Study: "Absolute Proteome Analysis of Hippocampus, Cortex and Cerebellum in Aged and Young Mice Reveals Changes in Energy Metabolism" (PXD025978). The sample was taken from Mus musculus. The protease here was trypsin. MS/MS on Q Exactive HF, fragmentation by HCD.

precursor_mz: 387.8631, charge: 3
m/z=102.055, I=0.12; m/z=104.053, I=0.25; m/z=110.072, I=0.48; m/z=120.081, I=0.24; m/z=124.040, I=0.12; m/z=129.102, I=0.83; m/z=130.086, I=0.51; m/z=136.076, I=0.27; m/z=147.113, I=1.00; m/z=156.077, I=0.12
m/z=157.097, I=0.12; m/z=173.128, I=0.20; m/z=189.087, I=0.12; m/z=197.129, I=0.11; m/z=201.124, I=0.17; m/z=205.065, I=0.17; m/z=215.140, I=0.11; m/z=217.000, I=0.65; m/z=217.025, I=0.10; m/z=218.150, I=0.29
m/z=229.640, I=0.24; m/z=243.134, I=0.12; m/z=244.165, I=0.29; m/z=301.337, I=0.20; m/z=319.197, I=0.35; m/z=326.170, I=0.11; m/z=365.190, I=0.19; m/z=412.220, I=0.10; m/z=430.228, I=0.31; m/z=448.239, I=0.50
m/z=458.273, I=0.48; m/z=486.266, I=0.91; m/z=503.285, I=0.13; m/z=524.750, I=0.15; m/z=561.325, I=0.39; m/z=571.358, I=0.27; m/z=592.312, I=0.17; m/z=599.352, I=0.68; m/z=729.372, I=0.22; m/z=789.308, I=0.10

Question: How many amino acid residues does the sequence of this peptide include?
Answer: Number of residues: 10.

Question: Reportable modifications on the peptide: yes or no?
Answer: Modifications to report: none.

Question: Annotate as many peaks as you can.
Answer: 147.113 = y(1), 592.312 = y(5), 729.372 = y(6), 365.190 = y(6)++, 524.750 = y(9)++, 201.124 = b(2), 129.102 = y(1)-H2O, 130.086 = y(1)-NH3, 173.128 = a(2), 104.053 = immonium M, 110.072 = immonium H

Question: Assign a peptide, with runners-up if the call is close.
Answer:
1. LSTMHSNMLK (prob. 99%)